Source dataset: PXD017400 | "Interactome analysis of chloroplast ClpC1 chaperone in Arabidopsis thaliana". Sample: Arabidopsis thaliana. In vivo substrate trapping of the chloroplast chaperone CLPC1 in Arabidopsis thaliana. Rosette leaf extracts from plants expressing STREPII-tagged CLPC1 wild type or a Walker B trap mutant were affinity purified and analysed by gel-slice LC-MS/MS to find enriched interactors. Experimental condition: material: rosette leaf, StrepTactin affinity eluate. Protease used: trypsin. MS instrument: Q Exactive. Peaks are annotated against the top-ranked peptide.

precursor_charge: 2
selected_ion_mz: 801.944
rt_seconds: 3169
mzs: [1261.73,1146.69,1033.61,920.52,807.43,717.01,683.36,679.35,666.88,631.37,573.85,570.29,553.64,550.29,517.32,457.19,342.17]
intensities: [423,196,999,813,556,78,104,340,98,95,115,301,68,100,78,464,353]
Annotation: 1033.61: y(8), 920.52: y(7), 807.43: y(6), 457.19: b(4), 1261.73: y(10), 342.17: b(3), 679.35: y(5), 570.29: b(5), 1146.69: y(9), 573.85: y(9)(2+), 683.36: b(6), 550.29: y(4), 666.88: y(11)(2+), 631.37: y(10)(2+)
Proposed sequence: [Formyl]-EIADILLKEVFER (probable, 90%)
Calculated monoisotopic mass: 1601.8665 Da
Matched intensity: 96%
Backbone bonds with an ion: 8 of 12
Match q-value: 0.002
Neutral mass: 1601.873 Da
Residues the ladder does not order: E1-I2, V10-R13